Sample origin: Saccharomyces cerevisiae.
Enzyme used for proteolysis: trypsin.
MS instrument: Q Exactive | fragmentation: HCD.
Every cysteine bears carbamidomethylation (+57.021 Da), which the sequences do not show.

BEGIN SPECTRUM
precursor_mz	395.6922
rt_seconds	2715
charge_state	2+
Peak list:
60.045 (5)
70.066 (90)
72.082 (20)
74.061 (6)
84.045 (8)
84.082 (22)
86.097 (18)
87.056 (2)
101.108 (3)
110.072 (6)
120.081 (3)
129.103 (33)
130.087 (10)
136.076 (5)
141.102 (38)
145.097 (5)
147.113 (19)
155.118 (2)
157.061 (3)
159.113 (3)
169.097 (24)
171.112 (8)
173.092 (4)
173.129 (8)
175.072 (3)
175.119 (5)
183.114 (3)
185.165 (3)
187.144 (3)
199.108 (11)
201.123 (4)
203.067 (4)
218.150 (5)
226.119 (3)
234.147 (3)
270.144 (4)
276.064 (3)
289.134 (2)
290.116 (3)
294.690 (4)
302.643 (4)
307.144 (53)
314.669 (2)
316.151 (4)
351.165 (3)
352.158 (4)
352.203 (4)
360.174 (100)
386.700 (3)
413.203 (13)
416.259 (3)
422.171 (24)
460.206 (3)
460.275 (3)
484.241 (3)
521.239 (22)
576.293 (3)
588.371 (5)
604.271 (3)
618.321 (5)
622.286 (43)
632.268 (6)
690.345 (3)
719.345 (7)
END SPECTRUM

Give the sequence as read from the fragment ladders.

The precursor ion (m/z 395.6922, charge 2+) has a neutral mass of 789.370 Da.

y fragments, read from the C-terminus, starting with one water and one proton (19.018):
y1 147.113: +128.095 = K
y2 307.144: +160.031 = C(+57.02)
y3 422.171: +115.027 = D
y4 521.239: +99.068 = V
y5 622.286: +101.047 = T
y6 719.345: +97.059 = P
Whole peptide (MH+) minus the last y ion: 71.03 = A

b series, N-terminal residue first, counted from a proton (1.007):
b2 169.097: +168.090 = a mass that would fit A + P
b3 270.144: +101.047 = T
b5 484.241: +214.097 = a mass that would fit D + V
Subtracting water and the last b ion from MH+: 288.13 = a mass that would fit C(+57.02) + K

Matched to APTVDCK, 789.369 Da calc.

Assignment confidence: firm, 99%
Annotation: 147.11 = y1, 307.14 = y2, 422.17 = y3, 521.24 = y4, 622.29 = y5, 719.35 = y6, 360.17 = y6^2+, 169.10 = b2, 270.14 = b3, 484.24 = b5, 129.10 = y1-18, 130.09 = y1-17, 289.13 = y2-18, 290.12 = y2-17, 604.27 = y5-18, 302.64 = y5-18^2+, 351.17 = y6-18^2+, 141.10 = a2, 171.11 = int PT-28, 173.13 = int TV-28, 183.11 = int TV-18, 199.11 = int PT, 201.12 = int TV, 276.06 = int DC, 316.15 = int TVD, 413.20 = int PTVD, 70.07 = immonium P, 72.08 = immonium V, 74.06 = immonium T, 84.08 = immonium K-17, 101.11 = immonium K